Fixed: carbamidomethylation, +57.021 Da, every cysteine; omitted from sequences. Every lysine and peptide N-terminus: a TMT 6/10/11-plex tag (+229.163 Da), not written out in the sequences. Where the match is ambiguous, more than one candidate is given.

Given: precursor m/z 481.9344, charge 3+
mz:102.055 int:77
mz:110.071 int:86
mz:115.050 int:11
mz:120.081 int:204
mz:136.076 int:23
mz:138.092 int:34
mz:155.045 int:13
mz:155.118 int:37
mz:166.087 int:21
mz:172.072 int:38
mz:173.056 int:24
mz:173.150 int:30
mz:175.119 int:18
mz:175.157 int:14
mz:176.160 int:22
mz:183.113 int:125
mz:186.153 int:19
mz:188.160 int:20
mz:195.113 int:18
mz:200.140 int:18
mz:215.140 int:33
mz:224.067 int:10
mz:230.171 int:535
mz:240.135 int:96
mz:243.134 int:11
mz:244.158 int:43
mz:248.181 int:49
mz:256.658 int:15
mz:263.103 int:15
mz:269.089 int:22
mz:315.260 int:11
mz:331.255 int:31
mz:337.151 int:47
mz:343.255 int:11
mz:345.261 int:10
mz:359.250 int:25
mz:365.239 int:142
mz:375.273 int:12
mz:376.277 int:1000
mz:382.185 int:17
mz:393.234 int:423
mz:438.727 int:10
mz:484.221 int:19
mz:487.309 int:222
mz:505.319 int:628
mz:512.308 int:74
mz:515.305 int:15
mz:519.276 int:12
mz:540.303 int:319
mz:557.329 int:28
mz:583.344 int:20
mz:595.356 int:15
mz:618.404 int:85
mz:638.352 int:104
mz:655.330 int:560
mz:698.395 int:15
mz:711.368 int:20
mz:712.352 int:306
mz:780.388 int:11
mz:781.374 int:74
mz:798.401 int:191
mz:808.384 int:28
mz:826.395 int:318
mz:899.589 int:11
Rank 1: YFDGNLEK
Conf.: 0.99
Alternatives: -
Modified residues: only the fixed ones; Theoretical neutral mass: 1442.7811 Da; Bonds covered: 7 of 7; From protein: E3 ubiquitin-protein ligase ARIH1 (ARIH1, Q9Y4X5); Residues: 149-156; Species: Homo sapiens
Fragment ions: 102.055 E immonium, 120.081 F immonium, 136.076 Y immonium, 172.072 internal-GN, 173.056 internal-DG, 215.140 internal-LE-CO, 230.171 whole tag, 243.134 internal-LE, 244.158 y2-H2O++, 263.103 internal-FD, 359.250 y1-NH3, 365.239 a1, 376.277 y1, 393.234 b1, 487.309 y2-H2O, 505.319 y2, 512.308 a2, 540.303 b2, 618.404 y3, 655.330 b3, 712.352 b4, 798.401 a5, 808.384 b5-H2O, 826.395 b5

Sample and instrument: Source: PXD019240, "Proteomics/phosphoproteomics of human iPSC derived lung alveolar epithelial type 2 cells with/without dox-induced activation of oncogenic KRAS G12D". The sample under study is from Homo sapiens. Digestion protease: trypsin. The instrument was Q Exactive HF-X. Fragment peaks have been charge-reduced to 1+ wherever their charge could be determined.